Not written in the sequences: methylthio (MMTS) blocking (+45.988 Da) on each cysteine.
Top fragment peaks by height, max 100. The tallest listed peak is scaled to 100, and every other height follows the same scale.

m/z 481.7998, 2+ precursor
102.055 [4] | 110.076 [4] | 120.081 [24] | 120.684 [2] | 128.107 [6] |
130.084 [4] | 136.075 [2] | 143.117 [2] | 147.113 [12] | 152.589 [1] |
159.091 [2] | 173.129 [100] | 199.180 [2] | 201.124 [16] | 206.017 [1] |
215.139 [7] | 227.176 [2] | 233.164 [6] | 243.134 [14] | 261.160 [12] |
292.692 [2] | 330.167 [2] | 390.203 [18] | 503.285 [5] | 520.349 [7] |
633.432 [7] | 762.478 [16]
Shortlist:
- SLEIFLIK (prob. 98%)
Molecular formula: C47H79N9O12 | Calculated mass: 961.5848 Da | Error: +0.2 ppm | Share of listed intensity explained: 92% | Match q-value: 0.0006 | From protein: NudC domain-containing protein 1 (NUDCD1, A0A8V0XVA3) | Protein positions: 449-456 | Organism: Gallus gallus | Measured neutral mass: 961.585 Da | Order not shown by the fragments: S1-L2, F5-I7
Assigned peaks: 147.113 -> y_1; 520.349 -> y_4; 633.432 -> y_5; 762.478 -> y_6; 201.124 -> b_2; 330.167 -> b_3; 130.084 -> y_1-NH3; 173.129 -> a_2; 199.180 -> internal-LI-CO; 215.139 -> internal-LE-CO; 227.176 -> internal-LI; 233.164 -> internal-IF-CO; 243.134 -> internal-LE; 261.160 -> internal-IF; 390.203 -> internal-EIF; 503.285 -> internal-LEIF; 102.055 -> imm(E); 120.081 -> imm(F)

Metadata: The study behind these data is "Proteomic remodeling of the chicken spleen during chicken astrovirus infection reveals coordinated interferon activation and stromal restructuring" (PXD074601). Biological source: Gallus gallus. The sample: strain: specific-pathogen-free White Leghorn; material: spleen; time: 4 days post-infection. The protein sample was treated with trypsin for digestion. The experiment used Q Exactive as its mass spectrometer.